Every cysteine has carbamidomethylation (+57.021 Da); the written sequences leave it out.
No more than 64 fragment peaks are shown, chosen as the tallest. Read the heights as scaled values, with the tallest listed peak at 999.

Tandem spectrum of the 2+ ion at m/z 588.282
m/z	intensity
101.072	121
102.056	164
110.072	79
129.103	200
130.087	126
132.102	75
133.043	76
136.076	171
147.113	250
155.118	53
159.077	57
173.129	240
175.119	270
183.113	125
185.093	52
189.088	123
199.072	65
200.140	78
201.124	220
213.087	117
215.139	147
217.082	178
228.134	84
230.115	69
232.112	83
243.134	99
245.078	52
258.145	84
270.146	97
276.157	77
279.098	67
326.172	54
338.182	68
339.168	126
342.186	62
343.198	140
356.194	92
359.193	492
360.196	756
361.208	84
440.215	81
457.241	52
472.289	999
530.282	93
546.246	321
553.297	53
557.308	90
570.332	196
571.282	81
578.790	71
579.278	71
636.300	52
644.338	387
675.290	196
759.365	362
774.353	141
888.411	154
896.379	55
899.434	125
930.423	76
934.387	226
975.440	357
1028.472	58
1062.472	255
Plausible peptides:
#1 LSSEDGDPSIR (confidence 99%)
PTMs: none | Explained intensity: 37% | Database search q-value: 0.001 | Organism: Gallus gallus | Observed mass: 1174.549 Da | Order not shown by the fragments: G6-D7, P8-I10
Fragment matches: y1 at 175.119 | y4 at 472.289 | y6 at 644.338 | y7 at 759.365 | y8 at 888.411 | y9 at 975.440 | y10 at 1062.472 | b2 at 201.124 | b2-H2O at 183.113 | b3-H2O at 270.146 | a2 at 173.129 | parent-H2O²⁺ at 579.278 | imm. E at 102.056

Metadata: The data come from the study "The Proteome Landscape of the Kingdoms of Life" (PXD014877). Recorded for this sample: organism: Gallus gallus; fraction: high-pH fraction 7. Digest: trypsin. Setup: Q Exactive, HCD.